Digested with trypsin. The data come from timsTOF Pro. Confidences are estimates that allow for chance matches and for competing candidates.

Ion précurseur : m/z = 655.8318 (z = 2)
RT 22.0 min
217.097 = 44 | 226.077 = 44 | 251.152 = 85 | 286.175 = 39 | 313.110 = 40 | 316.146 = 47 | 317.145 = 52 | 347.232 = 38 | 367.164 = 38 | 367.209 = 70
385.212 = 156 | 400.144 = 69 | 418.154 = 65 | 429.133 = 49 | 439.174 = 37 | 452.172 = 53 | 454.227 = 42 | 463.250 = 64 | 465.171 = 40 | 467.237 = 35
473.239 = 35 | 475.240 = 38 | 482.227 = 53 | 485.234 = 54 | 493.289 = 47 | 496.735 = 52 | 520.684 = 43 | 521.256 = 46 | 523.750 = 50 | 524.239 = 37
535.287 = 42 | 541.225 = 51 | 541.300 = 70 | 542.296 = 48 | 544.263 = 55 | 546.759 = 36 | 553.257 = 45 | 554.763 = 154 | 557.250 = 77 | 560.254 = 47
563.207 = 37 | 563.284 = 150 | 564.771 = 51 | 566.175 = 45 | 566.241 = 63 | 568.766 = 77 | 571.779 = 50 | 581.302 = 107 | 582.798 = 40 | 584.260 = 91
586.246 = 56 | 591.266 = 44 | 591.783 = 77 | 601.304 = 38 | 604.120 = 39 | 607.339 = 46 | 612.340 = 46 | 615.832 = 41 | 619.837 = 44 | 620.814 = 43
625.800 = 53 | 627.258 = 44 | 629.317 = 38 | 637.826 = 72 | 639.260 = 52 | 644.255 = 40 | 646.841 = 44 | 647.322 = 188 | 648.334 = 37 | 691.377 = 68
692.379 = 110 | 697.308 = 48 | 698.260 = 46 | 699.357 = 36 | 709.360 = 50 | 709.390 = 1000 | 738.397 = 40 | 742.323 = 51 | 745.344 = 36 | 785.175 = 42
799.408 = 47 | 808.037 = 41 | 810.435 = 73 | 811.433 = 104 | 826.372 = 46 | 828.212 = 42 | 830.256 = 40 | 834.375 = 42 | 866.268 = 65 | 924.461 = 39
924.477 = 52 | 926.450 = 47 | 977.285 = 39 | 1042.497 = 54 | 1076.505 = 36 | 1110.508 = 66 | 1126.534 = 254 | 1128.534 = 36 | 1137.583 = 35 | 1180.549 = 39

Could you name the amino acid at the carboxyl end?
It is lysine (K).

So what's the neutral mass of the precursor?
1309.649 Da. Working: subtract the proton mass 1.00728 from the m/z, then multiply by 2.

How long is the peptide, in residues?
13 amino acid residues.

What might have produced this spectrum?
ALSDNTPAGVTHK
Confidence: 0.99

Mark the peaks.
385.21: y3, 541.30: y5, 612.34: y6, 709.39: y7, 810.44: y8, 924.48: y9, 1126.53: y11, 926.45: b10, 367.21: y3-H2O, 691.38: y7-H2O, 454.23: y9-NH3^2+, 554.76: y11-H2O^2+, 584.26: b6-H2O, 647.32: parent-NH3^2+, 316.15: internal LSD, 418.15: internal SDNT, 563.28: internal PAGVTH

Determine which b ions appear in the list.
b10.

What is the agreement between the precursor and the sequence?
The deviation from the calculated m/z of 655.8386 is -10.4 ppm.

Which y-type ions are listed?
y3, y5, y6, y7, y8, y9 and y11.

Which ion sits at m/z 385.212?
m/z 385.212 = y3; the last 3 residues (THK), charge 1+.